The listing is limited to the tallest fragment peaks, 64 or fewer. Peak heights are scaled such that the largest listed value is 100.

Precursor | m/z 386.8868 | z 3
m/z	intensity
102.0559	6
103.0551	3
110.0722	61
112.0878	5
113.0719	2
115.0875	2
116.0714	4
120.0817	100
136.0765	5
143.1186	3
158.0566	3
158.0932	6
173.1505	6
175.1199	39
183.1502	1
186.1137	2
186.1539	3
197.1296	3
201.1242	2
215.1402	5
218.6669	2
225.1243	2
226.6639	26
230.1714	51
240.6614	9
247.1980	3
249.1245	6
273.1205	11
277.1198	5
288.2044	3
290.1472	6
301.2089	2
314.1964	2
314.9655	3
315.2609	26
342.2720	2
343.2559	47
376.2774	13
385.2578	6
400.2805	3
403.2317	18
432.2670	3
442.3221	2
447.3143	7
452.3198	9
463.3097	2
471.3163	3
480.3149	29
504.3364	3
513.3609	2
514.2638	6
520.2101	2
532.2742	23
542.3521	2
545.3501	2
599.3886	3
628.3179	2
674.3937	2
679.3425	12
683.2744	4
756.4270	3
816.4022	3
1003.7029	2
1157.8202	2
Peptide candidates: {"(tmt)-IHFEIDR": 0.99}
PTMs: a TMT 6/10/11-plex tag on the N-terminus
Elemental formula: C50[13C]4H84N13[15N]O14
Backbone bonds with an ion: 6 of 6
From protein: NAD-glutamate dehydrogenase (gudB, Q0KBX7)
Position in protein: 160-166
Measured neutral mass: 1157.639 Da
Fragment annotation: y1 (175.12); y2 (290.15); y3 (403.23); y4 (532.27); y5 (679.34); y6 (816.40); b1 (343.26); b2 (480.31); b2++ (240.66); b3++ (314.20); b4 (756.43); y1-NH3 (158.09); y2-NH3 (273.12); y4-H2O (514.26); a1 (315.26); a2 (452.32); a3 (599.39); int FE-CO (249.12); int FE (277.12); immonium E (102.06); immonium H (110.07); immonium R-NH3 (112.09); immonium F (120.08); whole tag (230.17)

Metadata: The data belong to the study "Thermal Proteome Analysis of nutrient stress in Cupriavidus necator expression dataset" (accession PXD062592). Biological source: Cupriavidus necator H16. Conditions of this sample: strain: H16; material: cells. enzyme=trypsin. Measurements were performed with Q Exactive as the instrument. Multiply charged fragments may be listed at their singly charged m/z, since the data were charge-deconvoluted.